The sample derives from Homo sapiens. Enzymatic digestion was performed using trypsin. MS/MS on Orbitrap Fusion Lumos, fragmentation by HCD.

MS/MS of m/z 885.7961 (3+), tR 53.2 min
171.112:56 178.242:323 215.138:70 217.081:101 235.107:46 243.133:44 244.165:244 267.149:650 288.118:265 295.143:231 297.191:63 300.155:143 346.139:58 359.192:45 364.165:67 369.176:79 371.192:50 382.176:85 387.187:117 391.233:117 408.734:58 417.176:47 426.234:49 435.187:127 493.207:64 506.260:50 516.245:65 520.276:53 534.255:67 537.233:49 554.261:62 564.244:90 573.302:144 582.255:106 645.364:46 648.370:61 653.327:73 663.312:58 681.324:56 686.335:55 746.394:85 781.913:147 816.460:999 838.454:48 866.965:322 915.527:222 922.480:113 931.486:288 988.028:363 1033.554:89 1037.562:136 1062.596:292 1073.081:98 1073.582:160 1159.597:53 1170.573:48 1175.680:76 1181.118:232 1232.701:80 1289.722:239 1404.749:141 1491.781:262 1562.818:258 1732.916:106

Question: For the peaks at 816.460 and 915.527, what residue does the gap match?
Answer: Between the peaks lies a gap of 99.067, matching valine (V), for which the residue mass is 99.068.

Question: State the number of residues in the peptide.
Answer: A total of 25 residues.

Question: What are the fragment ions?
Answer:
| m/z | ion |
|---|---|
| 244.165 | y2 +PK |
| 391.233 | y3 +F |
| 520.276 | y4 +E |
| 648.370 | y5 +K |
| 816.460 | y7 +PA |
| 408.734 | y7^2 |
| 915.527 | y8 +V |
| 1062.596 | y9 +F |
| 1175.680 | y10 +L |
| 1232.701 | y11 +G |
| 1289.722 | y12 +G |
| 645.364 | y12^2 |
| 1404.749 | y13 +D |
| 1491.781 | y14 +S |
| 746.394 | y14^2 |
| 1562.818 | y15 +A |
| 781.913 | y15^2 |
| 838.454 | y16^2 +L |
| 1732.916 | y17 +G |
| 866.965 | y17^2 |
| 931.486 | y18^2 +E |
| 988.028 | y19^2 +I |
| 1037.562 | y20^2 +V |
| 1073.081 | y21^2 +A |
| 1181.118 | y23^2 +SE |
| 295.143 | b2 +FF |
| 382.176 | b3 +S |
| 582.255 | b5 +EA |
| 681.324 | b6 +V |
| 922.480 | y18-H2O^2 |
| 364.165 | b3-H2O |
| 493.207 | b4-H2O |
| 564.244 | b5-H2O |
| 663.312 | b6-H2O |
| 267.149 | a2 |
| 554.261 | a5 |
| 653.327 | a6 |
| 171.112 | int(AV) |
| 215.138 | int(IE-CO) |
| 217.081 | int(SE) |
| 235.107 | int(FS) |
| 243.133 | int(IE) |
| 288.118 | int(SEA) |
| 297.191 | int(PAK) |
| 300.155 | int(EAV) |
| 371.192 | int(EGLA) |
| 387.187 | int(SEAV) |
| 426.234 | int(PAKE) |
| 435.187 | int(FSEA) |
| 573.302 | int(PAKEF) |
| 1073.582 | y21^2 isotope |

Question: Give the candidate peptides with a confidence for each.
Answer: FFSEAVIEGLASDGGLFVPAKEFPK
ID confidence: 99%
Lower-ranked matches: n/a

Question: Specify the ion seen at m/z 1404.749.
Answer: You are looking at y13 at m/z 1404.749, which corresponds to the last 13 residues (DGGLFVPAKEFPK), charge 1+.